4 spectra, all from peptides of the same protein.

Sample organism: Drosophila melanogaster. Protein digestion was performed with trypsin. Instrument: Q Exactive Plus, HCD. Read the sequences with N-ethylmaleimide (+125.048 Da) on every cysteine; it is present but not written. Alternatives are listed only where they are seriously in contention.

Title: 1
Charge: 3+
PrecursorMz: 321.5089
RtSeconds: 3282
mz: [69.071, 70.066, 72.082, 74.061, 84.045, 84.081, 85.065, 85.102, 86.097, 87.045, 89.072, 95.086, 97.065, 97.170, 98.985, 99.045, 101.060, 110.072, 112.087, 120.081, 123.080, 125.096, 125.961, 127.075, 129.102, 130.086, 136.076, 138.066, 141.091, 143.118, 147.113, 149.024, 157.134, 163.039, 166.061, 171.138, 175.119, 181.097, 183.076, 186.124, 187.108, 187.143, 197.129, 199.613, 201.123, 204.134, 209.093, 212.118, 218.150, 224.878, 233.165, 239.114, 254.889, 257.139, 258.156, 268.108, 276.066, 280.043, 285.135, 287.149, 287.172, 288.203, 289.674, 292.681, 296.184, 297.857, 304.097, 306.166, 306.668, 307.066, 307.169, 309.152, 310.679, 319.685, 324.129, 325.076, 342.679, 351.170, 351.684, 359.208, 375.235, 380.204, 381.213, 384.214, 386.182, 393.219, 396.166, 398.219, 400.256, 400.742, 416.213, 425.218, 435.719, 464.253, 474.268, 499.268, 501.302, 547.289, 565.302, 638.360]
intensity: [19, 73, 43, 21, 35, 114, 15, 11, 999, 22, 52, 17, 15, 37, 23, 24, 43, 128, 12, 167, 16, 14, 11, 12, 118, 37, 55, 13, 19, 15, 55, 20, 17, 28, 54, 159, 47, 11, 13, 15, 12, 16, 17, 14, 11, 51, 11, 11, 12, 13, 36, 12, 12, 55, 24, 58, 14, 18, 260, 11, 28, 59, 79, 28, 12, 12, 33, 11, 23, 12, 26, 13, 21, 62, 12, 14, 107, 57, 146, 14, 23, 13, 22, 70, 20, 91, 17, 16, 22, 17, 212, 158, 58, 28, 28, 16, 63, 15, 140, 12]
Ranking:
1. LFHTIM[Oxidation]GK, probability 0.99
What each peak is: 74.061 y1²⁺, 84.081 imm. K-NH3, 86.097 imm. L/I, 110.072 imm. H, 120.081 imm. F, 129.102 y1-H2O, 130.086 y1-NH3, 147.113 y1, 186.124 y2-H2O, 187.108 y2-NH3, 199.613 b3²⁺, 204.134 y2, 233.165 a2, 239.114 HT internal, 257.139 FH-CO internal, 285.135 FH internal, 287.172 y3-CH4SO, 319.685 y6-CH4SO²⁺, 342.679 y6-H2O²⁺, 351.170 y3, 351.684 y6²⁺, 386.182 FHT internal, 393.219 y7-CH4SO²⁺, 398.219 b3, 400.256 y4-CH4SO, 416.213 y7-H2O²⁺, 425.218 y7²⁺, 464.253 y4, 499.268 b4, 501.302 y5-CH4SO, 547.289 y5-H2O, 565.302 y5, 638.360 y6-CH4SO

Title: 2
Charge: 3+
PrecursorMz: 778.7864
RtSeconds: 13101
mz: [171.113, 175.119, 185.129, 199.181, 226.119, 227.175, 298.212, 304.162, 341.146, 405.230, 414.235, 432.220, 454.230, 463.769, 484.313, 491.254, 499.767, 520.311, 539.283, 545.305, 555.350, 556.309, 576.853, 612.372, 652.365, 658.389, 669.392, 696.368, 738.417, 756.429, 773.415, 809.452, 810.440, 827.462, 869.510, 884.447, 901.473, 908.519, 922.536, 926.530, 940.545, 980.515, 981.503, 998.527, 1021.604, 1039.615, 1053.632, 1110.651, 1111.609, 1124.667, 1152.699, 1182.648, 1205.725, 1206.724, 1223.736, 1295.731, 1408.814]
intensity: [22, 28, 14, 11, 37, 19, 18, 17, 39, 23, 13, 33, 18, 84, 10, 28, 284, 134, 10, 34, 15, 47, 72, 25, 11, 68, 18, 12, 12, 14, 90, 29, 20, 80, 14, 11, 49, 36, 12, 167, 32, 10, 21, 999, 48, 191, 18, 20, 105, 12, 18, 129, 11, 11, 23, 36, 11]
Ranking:
1. VAGTNLLSAVLIALPQDLLQER, probability 0.99
What each peak is: 171.113 b2, 175.119 y1, 185.129 IA internal, 199.181 LL-CO internal, 226.119 PQ internal, 227.175 LL internal, 298.212 LIA internal, 304.162 y2, 341.146 PQD internal, 432.220 y3, 454.230 LPQD internal, 491.254 y8-NH3²⁺, 499.767 y8²⁺, 539.283 b6-NH3, 545.305 y4, 556.309 b6, 652.365 b7-NH3, 658.389 y5, 669.392 b7, 738.417 b8-H2O, 756.429 b8, 773.415 y6, 809.452 b9-H2O, 810.440 b9-NH3, 827.462 b9, 884.447 y7-NH3, 901.473 y7, 908.519 b10-H2O, 926.530 b10, 980.515 y8-H2O, 981.503 y8-NH3, 998.527 y8, 1021.604 b11-H2O, 1039.615 b11, 1111.609 y9, 1152.699 b12, 1182.648 y10, 1205.725 b13-H2O, 1206.724 b13-H2O iso1, 1223.736 b13, 1295.731 y11, 1408.814 y12

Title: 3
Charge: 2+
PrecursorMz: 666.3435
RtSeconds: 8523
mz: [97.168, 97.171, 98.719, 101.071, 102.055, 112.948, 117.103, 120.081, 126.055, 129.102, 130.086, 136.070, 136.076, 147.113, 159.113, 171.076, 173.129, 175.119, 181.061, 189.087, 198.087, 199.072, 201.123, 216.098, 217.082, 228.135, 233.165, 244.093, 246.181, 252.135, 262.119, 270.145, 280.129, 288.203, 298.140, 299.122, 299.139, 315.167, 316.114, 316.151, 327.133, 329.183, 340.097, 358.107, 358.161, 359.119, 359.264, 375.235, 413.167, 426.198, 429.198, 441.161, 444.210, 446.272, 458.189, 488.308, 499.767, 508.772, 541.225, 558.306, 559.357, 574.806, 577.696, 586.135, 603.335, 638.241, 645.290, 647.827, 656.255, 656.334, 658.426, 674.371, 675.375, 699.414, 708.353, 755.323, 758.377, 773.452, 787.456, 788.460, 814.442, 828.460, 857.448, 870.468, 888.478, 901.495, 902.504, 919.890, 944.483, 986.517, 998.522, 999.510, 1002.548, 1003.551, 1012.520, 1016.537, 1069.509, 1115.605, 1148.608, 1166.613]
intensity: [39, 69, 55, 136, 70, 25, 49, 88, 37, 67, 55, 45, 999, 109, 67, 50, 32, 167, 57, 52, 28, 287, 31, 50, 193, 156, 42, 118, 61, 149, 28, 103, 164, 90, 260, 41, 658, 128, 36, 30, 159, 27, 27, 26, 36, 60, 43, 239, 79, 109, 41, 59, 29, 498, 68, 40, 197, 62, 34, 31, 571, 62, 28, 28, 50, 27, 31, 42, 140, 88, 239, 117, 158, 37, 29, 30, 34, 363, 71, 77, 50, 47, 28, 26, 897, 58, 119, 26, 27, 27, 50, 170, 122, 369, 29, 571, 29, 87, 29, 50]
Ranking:
1. ESVQDDVIASLR, probability 0.99
What each peak is: 101.071 imm. Q, 102.055 a1, 173.129 SL-CO internal, 175.119 y1, 189.087 a2, 199.072 b2-H2O, 201.123 SL internal, 216.098 QD-CO internal, 217.082 b2, 228.135 VQ internal, 244.093 QD internal, 288.203 y2, 298.140 b3-H2O, 315.167 SVQ internal, 316.151 b3, 359.119 QDD internal, 375.235 y3, 426.198 b4-H2O, 444.210 b4, 446.272 y4, 458.189 VQDD internal, 499.767 y9-H2O²⁺, 508.772 y9²⁺, 541.225 b5-H2O, 558.306 y10²⁺, 559.357 y5, 656.255 b6-H2O, 658.426 y6, 755.323 b7-H2O, 773.452 y7, 870.468 y8-H2O, 888.478 y8, 998.522 y9-H2O, 999.510 y9-NH3, 1016.537 y9, 1115.605 y10
Apparently also in the isolation window: YYTNLADELVK, charge 2, m/z 664.84; its peaks: 147.113 y1, 246.181 y2, 327.133 b2, 359.264 y3, 488.308 y4, 603.335 y5, 674.371 y6, 787.456 y7, 901.495 y8, 1002.548 y9

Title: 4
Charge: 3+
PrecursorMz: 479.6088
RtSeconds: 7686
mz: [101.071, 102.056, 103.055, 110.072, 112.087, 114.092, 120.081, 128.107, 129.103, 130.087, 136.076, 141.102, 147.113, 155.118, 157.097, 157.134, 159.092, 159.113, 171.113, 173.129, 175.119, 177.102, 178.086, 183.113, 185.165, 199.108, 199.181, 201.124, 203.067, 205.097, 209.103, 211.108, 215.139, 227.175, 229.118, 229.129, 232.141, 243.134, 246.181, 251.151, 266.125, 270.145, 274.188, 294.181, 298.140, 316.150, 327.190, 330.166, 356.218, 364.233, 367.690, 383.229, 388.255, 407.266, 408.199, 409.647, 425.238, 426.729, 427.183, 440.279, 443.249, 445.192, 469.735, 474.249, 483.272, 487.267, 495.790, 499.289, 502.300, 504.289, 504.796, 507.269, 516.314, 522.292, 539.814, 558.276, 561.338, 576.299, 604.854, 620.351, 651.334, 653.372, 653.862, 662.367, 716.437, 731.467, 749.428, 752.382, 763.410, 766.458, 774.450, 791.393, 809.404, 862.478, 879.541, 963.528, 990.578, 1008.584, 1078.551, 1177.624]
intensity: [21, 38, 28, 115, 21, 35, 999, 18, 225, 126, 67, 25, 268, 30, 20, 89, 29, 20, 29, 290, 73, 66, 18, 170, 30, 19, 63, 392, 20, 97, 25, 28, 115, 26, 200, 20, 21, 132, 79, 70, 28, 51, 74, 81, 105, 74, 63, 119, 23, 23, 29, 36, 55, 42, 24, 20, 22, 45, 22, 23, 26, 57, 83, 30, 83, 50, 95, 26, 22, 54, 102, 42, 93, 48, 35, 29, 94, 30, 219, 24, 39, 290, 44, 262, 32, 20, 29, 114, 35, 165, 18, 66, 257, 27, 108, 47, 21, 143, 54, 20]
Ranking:
1. LDSIELLHQAAVK, probability 0.99
What each peak is: 101.071 imm. Q, 102.056 imm. E, 110.072 imm. H, 129.103 y1-H2O, 130.087 y1-NH3, 147.113 y1, 159.113 y3²⁺, 171.113 AV internal, 199.181 LL-CO internal, 201.124 a2, 203.067 DS internal, 211.108 b2-H2O, 215.139 IE-CO internal, 227.175 LL internal, 229.118 b2, 243.134 IE internal, 246.181 y2, 251.151 LH internal, 266.125 HQ internal, 298.140 b3-H2O, 316.150 b3, 327.190 y6²⁺, 330.166 SIE internal, 356.218 IEL internal, 364.233 LLH internal, 388.255 y4, 408.199 HQAA internal, 440.279 y8²⁺, 443.249 SIEL internal, 445.192 DSIE internal, 495.790 y9-H2O²⁺, 499.289 y5-NH3, 504.796 y9²⁺, 516.314 y5, 558.276 b5, 561.338 y10²⁺, 604.854 y11²⁺, 653.372 y6, 662.367 y12²⁺, 749.428 y7-NH3, 766.458 y7, 879.541 y8, 990.578 y9-H2O, 1008.584 y9

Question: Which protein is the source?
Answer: MMS19 nucleotide excision repair protein (Mms19, Q95U54).

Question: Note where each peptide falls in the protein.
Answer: VAGTNLLSAVLIALPQDLLQER (57-78), LDSIELLHQAAVK (267-279), ESVQDDVIASLR (423-434), LFHTIMGK (796-803).

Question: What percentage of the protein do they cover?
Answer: A total of 55 of 959 residues (6%).